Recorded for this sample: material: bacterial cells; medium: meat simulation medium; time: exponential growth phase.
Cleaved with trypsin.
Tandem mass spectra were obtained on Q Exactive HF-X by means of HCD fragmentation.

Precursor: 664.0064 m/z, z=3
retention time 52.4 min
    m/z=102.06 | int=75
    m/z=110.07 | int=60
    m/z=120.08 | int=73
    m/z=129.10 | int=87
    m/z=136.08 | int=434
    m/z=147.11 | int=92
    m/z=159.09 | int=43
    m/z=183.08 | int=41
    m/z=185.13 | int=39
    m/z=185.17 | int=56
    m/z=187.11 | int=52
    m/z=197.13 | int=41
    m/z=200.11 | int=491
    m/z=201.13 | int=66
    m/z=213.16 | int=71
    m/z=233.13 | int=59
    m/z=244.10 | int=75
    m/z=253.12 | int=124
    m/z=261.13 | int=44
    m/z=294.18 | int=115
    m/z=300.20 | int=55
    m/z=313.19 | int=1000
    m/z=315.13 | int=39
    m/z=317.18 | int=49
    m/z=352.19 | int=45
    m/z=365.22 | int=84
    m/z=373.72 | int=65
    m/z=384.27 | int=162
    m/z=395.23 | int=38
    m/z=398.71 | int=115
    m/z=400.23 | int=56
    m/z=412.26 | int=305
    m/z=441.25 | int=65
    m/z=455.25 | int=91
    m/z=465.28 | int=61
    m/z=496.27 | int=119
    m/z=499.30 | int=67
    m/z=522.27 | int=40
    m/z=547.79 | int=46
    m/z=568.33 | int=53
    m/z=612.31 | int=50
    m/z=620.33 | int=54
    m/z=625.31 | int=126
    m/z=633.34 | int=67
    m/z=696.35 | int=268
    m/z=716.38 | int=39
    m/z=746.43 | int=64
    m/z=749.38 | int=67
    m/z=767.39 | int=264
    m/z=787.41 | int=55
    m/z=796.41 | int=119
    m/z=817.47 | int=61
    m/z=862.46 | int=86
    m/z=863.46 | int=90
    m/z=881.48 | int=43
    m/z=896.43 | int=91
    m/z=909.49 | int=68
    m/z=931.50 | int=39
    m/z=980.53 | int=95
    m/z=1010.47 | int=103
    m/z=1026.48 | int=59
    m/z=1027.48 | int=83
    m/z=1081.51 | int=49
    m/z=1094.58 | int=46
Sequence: YPVVHAELANEAAEMAFK
ID confidence: 0.99
Other candidates: none
Mods: none
Elemental formula: C90H136N22O27S
Error: +15.4 ppm
Backbone bonds with an ion: 12 of 17
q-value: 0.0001
Source protein: Valine--tRNA ligase (valS, A0ABP2B5J3)
Protein positions: 723-740
Measured neutral mass: 1988.997 Da
Stretches of unproven order: Y1-P2, V3-E7
Peak annotations:
- imm(E), 102.06
- imm(H), 110.07
- imm(F), 120.08
- y1-18, 129.10
- imm(Y), 136.08
- y1, 147.11
- internal LA, 185.13
- internal PV, 197.13
- a2, 233.13
- internal NE, 244.10
- b2, 261.13
- y2, 294.18
- internal ANE, 315.13
- y3, 365.22
- b7^2+, 398.71
- b4-18, 441.25
- b8^2+, 455.25
- y4, 496.27
- b10^2+, 547.79
- b11^2+, 612.31
- y5, 625.31
- internal PVVHAE, 633.34
- y6, 696.35
- y7-18, 749.38
- y7, 767.39
- b7, 796.41
- y8, 896.43
- b8, 909.49
- b9, 980.53
- y9, 1010.47
- y10, 1081.51
- b10, 1094.58
Likely interfering peptide: HIGFIGGDNDVLELDGTSK, charge 3, m/z 663.01; its peaks: b5 568.33, y6 620.33, y8 862.46, b10 1026.48